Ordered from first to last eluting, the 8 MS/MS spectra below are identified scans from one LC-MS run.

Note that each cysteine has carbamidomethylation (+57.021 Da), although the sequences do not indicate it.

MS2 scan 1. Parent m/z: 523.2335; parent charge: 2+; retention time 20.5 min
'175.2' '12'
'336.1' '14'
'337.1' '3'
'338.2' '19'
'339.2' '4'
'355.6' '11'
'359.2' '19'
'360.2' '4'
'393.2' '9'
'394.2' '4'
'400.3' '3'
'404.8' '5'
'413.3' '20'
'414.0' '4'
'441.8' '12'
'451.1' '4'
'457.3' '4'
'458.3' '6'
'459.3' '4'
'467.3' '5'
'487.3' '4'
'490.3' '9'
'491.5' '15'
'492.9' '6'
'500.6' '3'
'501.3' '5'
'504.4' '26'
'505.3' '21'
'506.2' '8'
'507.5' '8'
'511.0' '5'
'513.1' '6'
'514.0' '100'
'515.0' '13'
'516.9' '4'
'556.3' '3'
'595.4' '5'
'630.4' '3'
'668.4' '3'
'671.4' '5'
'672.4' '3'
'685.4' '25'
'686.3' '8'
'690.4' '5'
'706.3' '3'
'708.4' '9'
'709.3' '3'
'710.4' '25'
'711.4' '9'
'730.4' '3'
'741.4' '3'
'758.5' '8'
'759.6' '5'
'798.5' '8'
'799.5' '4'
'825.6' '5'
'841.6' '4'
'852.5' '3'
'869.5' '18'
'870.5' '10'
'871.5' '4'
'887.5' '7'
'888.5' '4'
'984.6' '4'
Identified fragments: 175.2 (y1 +R) | 338.2 (y2 +Y) | 467.3 (y3 +E) | 595.4 (y4 +K) | 710.4 (y5 +D) | 355.6 (y5++) | 413.3 (y6++ +N(+0.98)) | 441.8 (y7++ +G) | 336.1 (b3 +YGN(+0.98)) | 451.1 (b4 +D) | 708.4 (b6 +KE) | 690.4 (b6-H2O) | 514.0 (parent-H2O++) | 709.3 (b6 13C) | 711.4 (y5 13C)
Leading candidate: YGN(+0.98)DKEYR (99%)
Modifications: deamidation on N3
Chemical formula: C45H64N12O17
Explained intensity: 42%
Protein's organism: Thermaerobacillus caldiproteolyticus
Observed mass: 1044.452 Da

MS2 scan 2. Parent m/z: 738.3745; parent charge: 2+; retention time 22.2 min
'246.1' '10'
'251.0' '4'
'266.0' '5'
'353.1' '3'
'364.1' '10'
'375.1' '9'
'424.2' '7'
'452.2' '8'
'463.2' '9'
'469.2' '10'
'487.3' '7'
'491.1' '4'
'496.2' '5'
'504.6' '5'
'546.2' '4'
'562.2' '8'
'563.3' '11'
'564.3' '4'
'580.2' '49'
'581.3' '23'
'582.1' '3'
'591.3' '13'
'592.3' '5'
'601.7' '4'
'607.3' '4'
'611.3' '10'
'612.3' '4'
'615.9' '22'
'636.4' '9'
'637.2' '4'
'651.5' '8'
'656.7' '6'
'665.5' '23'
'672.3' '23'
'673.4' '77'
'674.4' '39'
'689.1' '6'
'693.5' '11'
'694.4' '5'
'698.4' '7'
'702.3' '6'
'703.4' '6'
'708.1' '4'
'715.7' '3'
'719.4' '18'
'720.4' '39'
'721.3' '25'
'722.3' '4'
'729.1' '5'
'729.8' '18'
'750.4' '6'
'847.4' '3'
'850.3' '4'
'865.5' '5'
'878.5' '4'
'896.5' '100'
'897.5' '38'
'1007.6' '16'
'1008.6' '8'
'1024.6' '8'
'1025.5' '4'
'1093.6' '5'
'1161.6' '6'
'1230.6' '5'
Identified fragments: 246.1 (y2 +VK) | 611.3 (y5 +PMH) | 698.4 (y6 +S) | 896.5 (y8 +PT) | 1024.6 (y9 +Q) | 1161.6 (y10 +H) | 689.1 (y12++ +SQ) | 452.2 (b4) | 580.2 (b5 +Q) | 865.5 (b8 +PTS) | 1093.6 (b10 +PM) | 1230.6 (b11 +H) | 615.9 (b11++) | 665.5 (b12++ +V) | 496.2 (y4-H2O) | 878.5 (y8-H2O) | 1007.6 (y9-NH3) | 636.4 (y11-H2O++) | 562.2 (b5-H2O) | 563.3 (b5-NH3) | 847.4 (b8-H2O) | 424.2 (a4) | 750.4 (a7) | 564.3 (b5-NH3 13C) | 581.3 (b5 13C) | 612.3 (y5 13C) | 897.5 (y8 13C) | 1008.6 (y9-NH3 13C) | 1025.5 (y9 13C)
Leading candidate: VSQHQPTSPMHVK (99%)
Modifications: none
Chemical formula: C63H102N20O19S
Explained intensity: 50%
Protein's organism: Thermaerobacillus caldiproteolyticus
Observed mass: 1474.734 Da

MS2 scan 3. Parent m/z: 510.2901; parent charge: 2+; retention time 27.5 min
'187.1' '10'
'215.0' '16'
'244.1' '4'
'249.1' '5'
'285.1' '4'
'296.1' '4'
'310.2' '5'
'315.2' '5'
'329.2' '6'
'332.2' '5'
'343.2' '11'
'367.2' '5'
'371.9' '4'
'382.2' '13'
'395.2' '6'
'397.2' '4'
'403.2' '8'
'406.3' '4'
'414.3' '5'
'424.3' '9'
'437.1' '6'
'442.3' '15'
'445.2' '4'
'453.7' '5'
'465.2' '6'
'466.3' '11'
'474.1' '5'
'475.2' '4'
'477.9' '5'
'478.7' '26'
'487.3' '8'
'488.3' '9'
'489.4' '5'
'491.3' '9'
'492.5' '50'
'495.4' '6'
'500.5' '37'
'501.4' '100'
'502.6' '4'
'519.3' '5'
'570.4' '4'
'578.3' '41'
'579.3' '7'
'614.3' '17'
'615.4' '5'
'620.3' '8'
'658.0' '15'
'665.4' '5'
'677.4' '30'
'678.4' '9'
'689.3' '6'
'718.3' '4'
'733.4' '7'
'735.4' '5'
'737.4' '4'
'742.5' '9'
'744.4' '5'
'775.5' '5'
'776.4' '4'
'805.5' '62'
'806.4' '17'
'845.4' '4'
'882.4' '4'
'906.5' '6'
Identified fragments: 406.3 (y4) | 578.3 (y6 +AT) | 677.4 (y7 +V) | 805.5 (y9 +GA) | 403.2 (y9++) | 906.5 (y10 +T) | 215.0 (b2 +LT) | 343.2 (b4 +GA) | 442.3 (b5 +V) | 614.3 (b7 +AT) | 424.3 (b5-H2O) | 495.4 (b6-H2O) | 315.2 (a4) | 414.3 (a5) | 187.1 (a2 or y2-NH3) | 501.4 (parent-H2O++) | 579.3 (y6 13C) | 615.4 (b7 13C) | 678.4 (y7 13C) | 806.4 (y9 13C)
Leading candidate: LTGAVATTTGK (99%)
Modifications: none
Chemical formula: C43H78N12O16
Explained intensity: 52%
Protein's organism: Thermaerobacillus caldiproteolyticus
Observed mass: 1018.566 Da

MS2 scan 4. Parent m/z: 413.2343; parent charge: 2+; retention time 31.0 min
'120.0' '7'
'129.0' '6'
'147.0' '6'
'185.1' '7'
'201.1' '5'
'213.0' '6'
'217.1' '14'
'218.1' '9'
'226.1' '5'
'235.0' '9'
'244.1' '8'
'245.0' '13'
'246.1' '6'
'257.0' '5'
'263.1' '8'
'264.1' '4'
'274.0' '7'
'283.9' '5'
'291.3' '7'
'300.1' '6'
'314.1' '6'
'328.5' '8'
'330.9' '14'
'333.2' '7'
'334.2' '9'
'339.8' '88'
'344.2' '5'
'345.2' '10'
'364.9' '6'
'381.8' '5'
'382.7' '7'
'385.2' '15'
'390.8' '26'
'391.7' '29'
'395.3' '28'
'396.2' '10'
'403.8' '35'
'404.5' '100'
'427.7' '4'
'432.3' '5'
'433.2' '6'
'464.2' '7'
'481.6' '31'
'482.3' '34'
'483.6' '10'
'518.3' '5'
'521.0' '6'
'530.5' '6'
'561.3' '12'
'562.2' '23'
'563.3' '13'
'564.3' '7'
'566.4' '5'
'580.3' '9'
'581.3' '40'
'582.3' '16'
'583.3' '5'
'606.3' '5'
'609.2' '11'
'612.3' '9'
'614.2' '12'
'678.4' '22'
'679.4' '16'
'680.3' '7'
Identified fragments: 147.0 (y1 +K) | 244.1 (y2 +P) | 345.2 (y3 +T) | 482.3 (y4 +H) | 581.3 (y5 +V) | 678.4 (y6 +P) | 339.8 (y6++) | 245.0 (b2 +FP) | 344.2 (b3 +V) | 217.1 (a2) | 404.5 (parent-H2O++)
Leading candidate: FPVHTPK (99%)
Modifications: none
Chemical formula: C40H60N10O9
Explained intensity: 39%
Protein's organism: Thermaerobacillus caldiproteolyticus
Observed mass: 824.454 Da

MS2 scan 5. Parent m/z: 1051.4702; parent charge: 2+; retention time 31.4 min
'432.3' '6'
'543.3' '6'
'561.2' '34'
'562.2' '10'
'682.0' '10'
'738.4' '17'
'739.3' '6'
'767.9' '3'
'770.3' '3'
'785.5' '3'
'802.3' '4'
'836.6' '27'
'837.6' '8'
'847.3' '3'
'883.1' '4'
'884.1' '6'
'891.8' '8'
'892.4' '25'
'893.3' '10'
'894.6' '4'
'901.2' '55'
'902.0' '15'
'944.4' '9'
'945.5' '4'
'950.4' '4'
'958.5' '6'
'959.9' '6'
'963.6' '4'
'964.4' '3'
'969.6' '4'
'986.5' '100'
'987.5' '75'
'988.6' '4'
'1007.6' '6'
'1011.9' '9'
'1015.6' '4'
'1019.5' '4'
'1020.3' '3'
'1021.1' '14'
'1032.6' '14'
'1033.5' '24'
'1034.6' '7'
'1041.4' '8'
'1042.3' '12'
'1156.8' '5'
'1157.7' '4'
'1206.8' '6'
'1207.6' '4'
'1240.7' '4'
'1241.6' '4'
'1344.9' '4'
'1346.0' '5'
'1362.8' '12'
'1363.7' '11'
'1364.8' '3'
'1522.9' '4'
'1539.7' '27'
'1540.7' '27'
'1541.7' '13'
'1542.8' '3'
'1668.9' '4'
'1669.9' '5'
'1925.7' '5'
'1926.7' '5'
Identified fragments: 432.3 (y3 +QER) | 561.2 (y4 +E) | 944.4 (y7 +HMD) | 1362.8 (y10 +RYV) | 682.0 (y10++) | 767.9 (y12++ +GD) | 836.6 (y13++ +H) | 901.2 (y14++ +E) | 958.5 (y15++ +D) | 738.4 (b7) | 894.6 (b8 +R) | 1156.8 (b10 +YV) | 1539.7 (b13 +HMD) | 1668.9 (b14 +E) | 1925.7 (b16 +QE) | 543.3 (y4-H2O) | 1522.9 (b13-NH3) | 1041.4 (parent-H2O++) | 1042.3 (parent-NH3++) | 562.2 (y4 13C) | 739.3 (b7 13C) | 945.5 (y7 13C) | 1157.7 (b10 13C) | 1363.7 (y10 13C) | 1540.7 (b13 13C) | 1669.9 (b14 13C) | 1926.7 (b16 13C)
Leading candidate: LADEHGDRYVHMDEQER selected as M+2 (99%)
Modifications: none
Chemical formula: C86H130N28O32S
Explained intensity: 44%
Protein's organism: Thermaerobacillus caldiproteolyticus
Observed mass: 2100.926 Da (M+2 peak)

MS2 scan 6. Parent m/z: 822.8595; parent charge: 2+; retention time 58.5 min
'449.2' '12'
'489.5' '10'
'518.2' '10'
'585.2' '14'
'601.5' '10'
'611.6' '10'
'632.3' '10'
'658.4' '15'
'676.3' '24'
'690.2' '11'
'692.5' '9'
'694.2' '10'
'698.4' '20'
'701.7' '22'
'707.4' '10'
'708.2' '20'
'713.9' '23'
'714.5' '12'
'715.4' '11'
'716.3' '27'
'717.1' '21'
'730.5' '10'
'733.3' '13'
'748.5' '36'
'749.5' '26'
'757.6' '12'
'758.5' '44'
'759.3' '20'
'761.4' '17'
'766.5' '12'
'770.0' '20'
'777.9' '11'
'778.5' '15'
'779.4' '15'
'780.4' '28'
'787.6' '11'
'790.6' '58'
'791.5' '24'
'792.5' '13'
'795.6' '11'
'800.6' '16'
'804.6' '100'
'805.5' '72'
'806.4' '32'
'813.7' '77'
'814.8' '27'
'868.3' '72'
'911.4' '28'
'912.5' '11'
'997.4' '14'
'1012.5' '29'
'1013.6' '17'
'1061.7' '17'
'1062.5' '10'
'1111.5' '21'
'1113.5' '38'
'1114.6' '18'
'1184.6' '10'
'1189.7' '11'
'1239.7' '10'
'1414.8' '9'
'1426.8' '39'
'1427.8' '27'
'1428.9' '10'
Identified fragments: 585.2 (y4) | 748.5 (y5 +Y) | 911.4 (y6 +Y) | 1012.5 (y7 +T) | 1113.5 (y8 +T) | 1184.6 (y9 +A) | 707.4 (y11++ +ND) | 632.3 (b6) | 733.3 (b7 +T) | 730.5 (y5-H2O) | 716.3 (b7-NH3) | 813.7 (parent-H2O++) | 912.5 (y6 13C) | 1013.6 (y7 13C) | 1114.6 (y8 13C)
Leading candidate: MVNDATTYYQM(+15.99)YK selected as M+1 (99%)
Modifications: oxidation on M11
Chemical formula: C72H106N16O24S2
Explained intensity: 25%
Protein's organism: Thermaerobacillus caldiproteolyticus
Observed mass: 1643.704 Da (M+1 peak)

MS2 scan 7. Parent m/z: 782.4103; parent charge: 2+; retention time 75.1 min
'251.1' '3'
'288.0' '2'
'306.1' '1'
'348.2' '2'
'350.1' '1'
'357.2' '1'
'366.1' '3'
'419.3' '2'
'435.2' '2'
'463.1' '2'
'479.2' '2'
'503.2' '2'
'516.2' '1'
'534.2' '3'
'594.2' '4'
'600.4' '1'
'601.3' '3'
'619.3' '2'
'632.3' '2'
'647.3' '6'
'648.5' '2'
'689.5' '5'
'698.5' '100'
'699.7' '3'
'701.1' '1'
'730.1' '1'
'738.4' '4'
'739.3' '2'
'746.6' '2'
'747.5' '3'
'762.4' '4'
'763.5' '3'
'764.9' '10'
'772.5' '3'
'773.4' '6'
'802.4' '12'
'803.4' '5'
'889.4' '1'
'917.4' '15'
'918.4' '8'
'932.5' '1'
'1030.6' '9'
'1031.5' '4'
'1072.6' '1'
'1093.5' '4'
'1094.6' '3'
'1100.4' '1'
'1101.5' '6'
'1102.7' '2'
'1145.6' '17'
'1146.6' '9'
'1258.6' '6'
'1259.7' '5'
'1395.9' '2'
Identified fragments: 503.2 (y4) | 632.3 (y5 +E) | 802.4 (y7 +GL) | 917.4 (y8 +N(+0.98)) | 1030.6 (y9 +I) | 1145.6 (y10 +D) | 1258.6 (y11 +I) | 698.5 (y12++ +H) | 306.1 (b3 +APH) | 534.2 (b5 +ID) | 647.3 (b6 +I) | 762.4 (b7 +N(+0.98)) | 932.5 (b9 +GL) | 516.2 (b5-H2O) | 773.4 (parent-H2O++) | 803.4 (y7 13C) | 918.4 (y8 13C) | 1031.5 (y9 13C) | 1146.6 (y10 13C) | 1259.7 (y11 13C)
Leading candidate: APHIDIN(+0.98)GLEQLSR (99%)
Modifications: deamidation on N7
Chemical formula: C67H110N20O23
Explained intensity: 70%
Protein's organism: Thermaerobacillus caldiproteolyticus
Observed mass: 1562.806 Da

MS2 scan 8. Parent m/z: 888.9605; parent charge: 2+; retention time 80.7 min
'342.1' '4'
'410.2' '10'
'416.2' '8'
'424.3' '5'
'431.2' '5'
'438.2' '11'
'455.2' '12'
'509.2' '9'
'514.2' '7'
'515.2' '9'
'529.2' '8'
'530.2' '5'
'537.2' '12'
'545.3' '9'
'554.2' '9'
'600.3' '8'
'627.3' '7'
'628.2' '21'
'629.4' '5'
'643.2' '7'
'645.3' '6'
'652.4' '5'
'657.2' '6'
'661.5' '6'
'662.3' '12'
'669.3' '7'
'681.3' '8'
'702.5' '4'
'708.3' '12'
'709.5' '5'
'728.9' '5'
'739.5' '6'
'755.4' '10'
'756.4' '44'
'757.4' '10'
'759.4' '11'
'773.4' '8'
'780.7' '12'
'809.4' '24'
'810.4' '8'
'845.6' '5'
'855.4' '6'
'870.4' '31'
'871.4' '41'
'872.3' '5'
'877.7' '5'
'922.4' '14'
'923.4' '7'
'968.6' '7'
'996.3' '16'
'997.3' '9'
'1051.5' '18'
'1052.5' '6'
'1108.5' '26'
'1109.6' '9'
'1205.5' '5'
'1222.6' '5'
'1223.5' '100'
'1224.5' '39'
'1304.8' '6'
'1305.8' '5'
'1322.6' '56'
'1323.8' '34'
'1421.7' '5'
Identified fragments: 416.2 (y4) | 545.3 (y5 +E) | 708.3 (y6 +Y) | 809.4 (y7 +T) | 922.4 (y8 +I) | 1051.5 (y9 +E) | 1108.5 (y10 +G) | 1223.5 (y11 +N(+0.98)) | 1322.6 (y12 +V) | 662.3 (y12++) | 1421.7 (y13 +V) | 455.2 (b5) | 554.2 (b6 +V) | 669.3 (b7 +N(+0.98)) | 855.4 (b9 +GE) | 1205.5 (y11-H2O) | 1304.8 (y12-H2O) | 759.4 (y14-H2O++) | 438.2 (b5-NH3) | 537.2 (b6-NH3) | 652.4 (b7-NH3) | 709.5 (y6 13C) | 810.4 (y7 13C) | 923.4 (y8 13C) | 1109.6 (y10 13C) | 1224.5 (y11 13C) | 1305.8 (y12-H2O 13C) | 1323.8 (y12 13C)
Leading candidate: LGANVVN(+0.98)GEITYEAVAR (99%)
Modifications: deamidation on N7
Chemical formula: C77H125N21O27
Explained intensity: 57%
Protein's organism: Thermaerobacillus caldiproteolyticus
Observed mass: 1775.906 Da

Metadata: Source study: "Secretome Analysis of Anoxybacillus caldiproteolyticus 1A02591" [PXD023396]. The analysed material came from Thermaerobacillus caldiproteolyticus. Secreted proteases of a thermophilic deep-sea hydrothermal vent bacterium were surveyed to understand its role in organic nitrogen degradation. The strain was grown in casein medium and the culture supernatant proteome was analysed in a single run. Recorded for this sample: strain: 1A02591; material: culture supernatant (secretome); medium: casein medium (0.3% casein, 0.2% yeast extract, artificial seawater, pH 7.5); time: 12 h growth at 55°C; extract: TCA/acetone precipitated proteins, trypsin digest; genome: JAEILW000000000. The digest was prepared with trypsin. The mass spectrometer used was LTQ Orbitrap Elite, with CID as the fragmentation method. MS2 resolution: low (0.5 m/z tolerance).